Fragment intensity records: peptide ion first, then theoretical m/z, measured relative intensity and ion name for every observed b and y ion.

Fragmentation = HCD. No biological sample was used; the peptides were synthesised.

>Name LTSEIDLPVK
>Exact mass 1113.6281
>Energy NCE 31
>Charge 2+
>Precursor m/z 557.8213
# mass/charge	intensity	ion
147.113	245	y1
215.139	690	b2
246.181	50	y2
343.234	512	y3
431.214	42	b4
450.755	31	y8(2+)
456.318	216	y4
501.279	53	y9(2+)
571.345	281	y5
684.429	339	y6
772.409	73	b7
813.472	171	y7
900.504	999	y8
1001.551	341	y9

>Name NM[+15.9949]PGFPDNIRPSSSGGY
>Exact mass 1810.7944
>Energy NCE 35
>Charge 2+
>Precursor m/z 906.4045
# mass/charge	intensity	ion
182.081	32	y1
239.103	31	y2
262.086	588	b2
296.124	17	y3
383.156	9	y4
416.160	61	b4
470.188	9	y5
557.220	5	y6
563.228	31	b5
625.294	82	y12(2+)
654.273	134	y7
698.828	20	y13(2+)
775.865	107	y15(2+)
810.374	97	y8
923.458	52	y9
1037.501	273	y10
1152.528	77	y11
1158.536	9	b10
1249.581	999	y12
1255.589	8	b11
1396.649	91	y13
1453.671	117	y14
1550.723	513	y15

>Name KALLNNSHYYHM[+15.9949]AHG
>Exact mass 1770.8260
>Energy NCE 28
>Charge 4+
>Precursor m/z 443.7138
# mass/charge	intensity	ion
200.139	76	b2
213.098	225	y2
284.135	109	y3
284.618	75	y5(2+)
313.223	232	b3
327.700	45	b6(2+)
344.477	57	y8(3+)
366.150	50	y6(2+)
373.487	153	y9(3+)
411.502	82	y10(3+)
426.307	187	b4
431.171	313	y4
447.682	160	y7(2+)
447.895	104	b11(3+)
449.516	84	y11(3+)
487.211	242	y12(3+)
496.907	35	b12(3+)
516.211	581	y8(2+)
521.277	103	b9(2+)
524.905	347	y13(3+)
540.350	106	b5
548.584	262	y14(3+)
559.727	370	y9(2+)
566.272	70	b14(3+)
568.230	115	y5
602.809	71	b10(2+)
616.749	269	y10(2+)
654.393	62	b6
671.339	35	b11(2+)
673.770	710	y11(2+)
730.312	999	y12(2+)
731.293	309	y6
786.854	78	y13(2+)
894.356	67	y7
1041.548	27	b9

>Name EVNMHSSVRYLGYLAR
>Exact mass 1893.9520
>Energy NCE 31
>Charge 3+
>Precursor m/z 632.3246
# mass/charge	intensity	ion
175.119	167	y1
229.118	168	b2
343.161	185	b3
506.290	48	y8(2+)
579.325	90	y5
599.341	236	y10(2+)
642.857	655	y11(2+)
711.386	913	y12(2+)
776.906	379	y13(2+)
833.928	999	y14(2+)
855.472	61	y7

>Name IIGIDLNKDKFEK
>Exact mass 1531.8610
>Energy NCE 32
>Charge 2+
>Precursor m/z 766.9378
# mass/charge	intensity	ion
147.113	219	y1
227.175	554	b2
276.155	193	y2
284.197	699	b3
397.281	38	b4
423.224	178	y3
511.287	62	y8(2+)
512.308	130	b5
551.319	325	y4
568.801	156	y9(2+)
625.343	125	y10(2+)
629.364	28	b11(2+)
653.854	999	y11(2+)
666.346	224	y5
693.885	65	b12(2+)
710.396	639	y12(2+)
794.441	176	y6
908.484	295	y7
982.557	105	b9
1021.568	316	y8
1110.652	61	b10
1136.595	617	y9
1249.679	79	y10
1257.720	60	b11
1306.700	963	y11
1386.763	55	b12
1419.784	52	y12

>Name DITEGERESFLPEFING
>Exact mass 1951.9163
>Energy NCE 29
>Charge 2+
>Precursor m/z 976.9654
# mass/charge	intensity	ion
190.082	156	y2
229.118	46	b2
303.166	74	y3
330.166	14	b3
450.235	58	y4
582.762	38	b10(2+)
639.304	75	b11(2+)
676.330	550	y6
687.830	48	b12(2+)
752.352	61	b13(2+)
789.414	88	y7
801.374	33	b7
825.886	69	b14(2+)
882.428	26	b15(2+)
930.416	45	b8
1017.448	58	b9
1164.517	220	b10
1277.601	999	b11
1503.696	64	b13
1650.765	16	b14

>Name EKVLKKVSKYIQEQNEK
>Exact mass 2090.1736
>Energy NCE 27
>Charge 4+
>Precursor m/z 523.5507
# mass/charge	intensity	ion
147.113	342	y1
258.145	91	b2
276.155	40	y2
357.213	58	b3
363.747	55	b6(2+)
388.183	44	y6(2+)
390.198	125	y3
413.281	67	b7(2+)
439.615	34	b11(3+)
444.725	31	y7(2+)
470.297	82	b4
482.301	61	b12(3+)
498.603	538	y12(3+)
518.257	229	y4
525.315	71	b13(3+)
541.302	144	y13(3+)
578.996	224	y14(3+)
590.304	61	y9(2+)
598.392	61	b5
602.377	47	b10(2+)
606.016	53	b15(3+)
612.019	999	y15(3+)
633.820	418	y10(2+)
647.299	383	y5
649.030	116	b16(3+)
654.718	89	y16(3+)
658.919	55	b11(2+)
683.354	647	y11(2+)
747.402	277	y12(2+)
775.358	259	y6
811.449	64	y13(2+)
888.442	61	y7

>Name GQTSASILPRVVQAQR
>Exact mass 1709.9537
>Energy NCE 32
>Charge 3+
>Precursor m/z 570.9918
# mass/charge	intensity	ion
175.119	91	y1
186.087	247	b2
287.135	54	b3
303.178	12	y2
374.215	9	y3
445.204	5	b5
477.286	155	y8(2+)
502.273	19	y4
533.828	170	y9(2+)
590.370	175	y10(2+)
601.342	15	y5
633.886	550	y11(2+)
669.404	440	y12(2+)
704.899	8	b14(2+)
712.920	602	y13(2+)
763.444	999	y14(2+)
768.928	13	b15(2+)
1110.627	8	b11